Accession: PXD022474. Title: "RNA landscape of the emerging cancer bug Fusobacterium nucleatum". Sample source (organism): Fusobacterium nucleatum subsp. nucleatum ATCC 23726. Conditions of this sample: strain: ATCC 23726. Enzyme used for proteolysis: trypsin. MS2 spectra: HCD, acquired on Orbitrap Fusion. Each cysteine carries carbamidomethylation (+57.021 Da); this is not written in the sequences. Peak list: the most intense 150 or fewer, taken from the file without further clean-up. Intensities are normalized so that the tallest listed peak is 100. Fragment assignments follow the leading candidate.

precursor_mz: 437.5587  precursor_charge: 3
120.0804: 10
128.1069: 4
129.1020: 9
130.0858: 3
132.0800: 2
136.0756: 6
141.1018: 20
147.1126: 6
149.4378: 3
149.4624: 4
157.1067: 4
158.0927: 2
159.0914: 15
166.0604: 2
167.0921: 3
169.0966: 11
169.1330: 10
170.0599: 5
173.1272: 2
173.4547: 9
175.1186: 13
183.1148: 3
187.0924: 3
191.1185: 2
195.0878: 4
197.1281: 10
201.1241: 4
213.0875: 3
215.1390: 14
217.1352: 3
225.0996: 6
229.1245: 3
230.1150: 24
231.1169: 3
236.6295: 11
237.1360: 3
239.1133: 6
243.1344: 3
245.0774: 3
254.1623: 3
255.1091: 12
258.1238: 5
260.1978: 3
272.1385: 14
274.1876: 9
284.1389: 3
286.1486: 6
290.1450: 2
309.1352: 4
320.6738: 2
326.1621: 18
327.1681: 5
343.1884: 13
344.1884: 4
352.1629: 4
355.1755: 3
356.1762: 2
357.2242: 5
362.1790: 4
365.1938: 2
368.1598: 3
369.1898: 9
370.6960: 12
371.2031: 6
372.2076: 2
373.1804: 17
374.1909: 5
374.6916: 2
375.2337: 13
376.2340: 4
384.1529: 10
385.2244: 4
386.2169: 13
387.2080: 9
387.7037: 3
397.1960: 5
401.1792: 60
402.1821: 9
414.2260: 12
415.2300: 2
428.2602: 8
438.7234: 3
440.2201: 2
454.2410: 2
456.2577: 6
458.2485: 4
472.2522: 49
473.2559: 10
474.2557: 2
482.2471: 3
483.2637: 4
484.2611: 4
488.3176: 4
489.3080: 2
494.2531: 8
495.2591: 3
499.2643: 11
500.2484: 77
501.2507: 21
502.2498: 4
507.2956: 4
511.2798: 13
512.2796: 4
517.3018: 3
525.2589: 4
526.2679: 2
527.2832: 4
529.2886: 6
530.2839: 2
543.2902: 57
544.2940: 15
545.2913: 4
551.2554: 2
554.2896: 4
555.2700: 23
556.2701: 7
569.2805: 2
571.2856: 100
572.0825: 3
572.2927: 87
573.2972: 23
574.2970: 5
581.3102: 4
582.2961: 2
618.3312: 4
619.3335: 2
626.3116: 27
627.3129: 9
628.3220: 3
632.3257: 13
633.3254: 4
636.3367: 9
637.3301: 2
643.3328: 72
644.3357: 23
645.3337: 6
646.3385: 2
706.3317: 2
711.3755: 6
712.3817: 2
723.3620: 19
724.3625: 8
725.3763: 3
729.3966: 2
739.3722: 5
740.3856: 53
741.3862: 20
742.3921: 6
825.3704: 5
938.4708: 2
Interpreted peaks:
230.1150 → y2 +PN
386.2169 → y3 +R
643.3328 → y5 +AW
740.3856 → y6 +P
370.6960 → y6²⁺
272.1385 → b2 +DR
401.1792 → b3 +E
500.2484 → b4 +V
571.2856 → b5 +A
286.1486 → b5²⁺
739.3722 → b7 +PA
213.0875 → y2-NH3
369.1898 → y3-NH3
554.2896 → y4-H2O
555.2700 → y4-NH3
626.3116 → y5-NH3
723.3620 → y6-NH3
362.1790 → y6-NH3²⁺
255.1091 → b2-NH3
384.1529 → b3-NH3
326.1621 → b6-NH3²⁺
373.1804 → a3
472.2522 → a4
543.2902 → a5
141.1018 → internal AP-CO
169.0966 → internal AP
254.1623 → internal RP
258.1238 → internal AW
343.1884 → internal WR
355.1755 → internal PAW
414.2260 → internal AWR
456.2577 → internal REVA
511.2798 → internal PAWR
159.0914 → immonium W
231.1169 → y2 M+1
344.1884 → internal WR M+1
402.1821 → b3 M+1
415.2300 → internal AWR M+1
473.2559 → a4 M+1
474.2557 → a4 M+2
501.2507 → b4 M+1
502.2498 → b4 M+2
512.2796 → internal PAWR M+1
544.2940 → a5 M+1
556.2701 → y4-NH3 M+1
627.3129 → y5-NH3 M+1
628.3220 → y5-NH3 M+2
644.3357 → y5 M+1
645.3337 → y5 M+2
646.3385 → y5 M+3
724.3625 → y6-NH3 M+1
741.3862 → y6 M+1
742.3921 → y6 M+2
Top candidate: DREVAPAWRPN
Posterior probability: 99%
Next best: none
PTMs: none
Molecular formula: C57H87N19O17
Calculated monoisotopic mass: 1309.6527 Da
Error: +1.2 ppm
Intensity explained: 63%
Bonds covered: 8 of 10
Source protein: Major outer membrane protein (HMPREF0397_1003, D5RCR8)
Taxon: Fusobacterium nucleatum
Neutral mass: 1309.654 Da
Specificity: one end was not made by the enzyme
Stretches of unproven order: D1-R2, P10-N11